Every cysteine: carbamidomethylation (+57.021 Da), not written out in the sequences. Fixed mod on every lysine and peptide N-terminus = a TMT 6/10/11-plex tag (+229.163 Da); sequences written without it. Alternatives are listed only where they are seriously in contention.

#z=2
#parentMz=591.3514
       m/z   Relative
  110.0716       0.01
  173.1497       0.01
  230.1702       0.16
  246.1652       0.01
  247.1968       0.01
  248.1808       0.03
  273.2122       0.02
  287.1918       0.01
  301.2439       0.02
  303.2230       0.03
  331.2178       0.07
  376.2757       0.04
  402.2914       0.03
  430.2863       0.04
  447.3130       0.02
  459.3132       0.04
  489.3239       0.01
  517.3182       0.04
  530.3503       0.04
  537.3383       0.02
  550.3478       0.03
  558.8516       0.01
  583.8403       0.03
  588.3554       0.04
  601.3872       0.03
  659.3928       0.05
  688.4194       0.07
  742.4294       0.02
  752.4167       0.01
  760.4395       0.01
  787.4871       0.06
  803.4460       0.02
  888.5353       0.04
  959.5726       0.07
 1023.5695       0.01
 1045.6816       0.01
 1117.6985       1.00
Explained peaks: intact tag = 230.1702, a1 = 303.2230, b1 = 331.2178, y1 = 376.2757, a2 = 402.2914, b2 = 430.2863, y2-CH4SO = 459.3132, a3 = 489.3239, b3 = 517.3182, y3-CH4SO = 530.3503, b4 = 588.3554, y4-CH4SO = 601.3872, b5 = 659.3928, y5-CH4SO = 688.4194, b6-CH4SO = 742.4294, y5 = 752.4167, y6-CH4SO = 787.4871
Rank 1: TVSAAM[Oxidation]K
Reliability: 0.99
Other candidates: none in contention
PTMs: oxidation on M6
Elemental formula: C45[13C]8H94N10[15N]2O15S
Calculated monoisotopic mass: 1180.6891 Da
Intensity explained: 35%
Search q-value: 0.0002
Protein: Probable cell division protein WhiA (whiA, Q7A2U9)
Location: 233-239
Taxon: Staphylococcus aureus
Order not fixed by the main ion series: none

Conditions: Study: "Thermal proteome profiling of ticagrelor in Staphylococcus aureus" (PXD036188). The biological source of the sample is Staphylococcus aureus. Cells or lysate treated with ticagrelor doses, heated across a temperature range; soluble protein collected, processed by modified SP3, trypsin-digested, TMT-labelled, analysed by shotgun LC-MS/MS on a Q Exactive Orbitrap. Experimental condition: tmt mix: ticagrelor doses and temperatures (2D thermal proteome profiling). Proteins were cut into peptides with trypsin. Instrument of acquisition: Q Exactive.